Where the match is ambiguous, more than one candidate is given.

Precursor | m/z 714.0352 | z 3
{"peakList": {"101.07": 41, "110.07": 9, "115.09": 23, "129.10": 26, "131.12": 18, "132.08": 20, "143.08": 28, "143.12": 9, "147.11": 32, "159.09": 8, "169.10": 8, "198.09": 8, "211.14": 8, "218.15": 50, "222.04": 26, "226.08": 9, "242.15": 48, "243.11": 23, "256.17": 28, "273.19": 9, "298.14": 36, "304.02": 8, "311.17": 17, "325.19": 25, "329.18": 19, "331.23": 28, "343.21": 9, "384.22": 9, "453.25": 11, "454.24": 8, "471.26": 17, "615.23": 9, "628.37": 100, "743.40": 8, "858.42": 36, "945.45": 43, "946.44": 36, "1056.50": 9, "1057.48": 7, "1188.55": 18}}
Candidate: AALQSLQAGLNQSDDPAEIAK
Assignment confidence: confident
Other candidates: none in contention
Modifications: none
Elemental formula: C90H150N26O34
Cleavages seen: 10 of 20
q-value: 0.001
Measured neutral mass: 2139.084 Da
Marked peaks: 101.07 (imm Q); 115.09 (a2); 129.10 (y1-H2O); 143.08 (b2); 147.11 (y1); 169.10 (int. PA); 218.15 (y2); 242.15 (int. LQ); 243.11 (int. NQ); 256.17 (b3); 298.14 (int. PAE); 311.17 (int. LQS-H2O); 329.18 (int. LQS); 331.23 (y3); 384.22 (b4); 453.25 (b5-H2O); 471.26 (b5); 628.37 (y6); 858.42 (y8); 945.45 (y9)

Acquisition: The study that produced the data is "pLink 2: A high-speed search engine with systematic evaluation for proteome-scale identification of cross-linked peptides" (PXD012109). This one is from Escherichia coli. The sample: material: periplasmic proteins; medium: M9 medium; mixed: unlabeled and 15N-labeled cells; fraction: 7. enzyme=trypsin. Spectra from Q Exactive, fragmentation method HCD.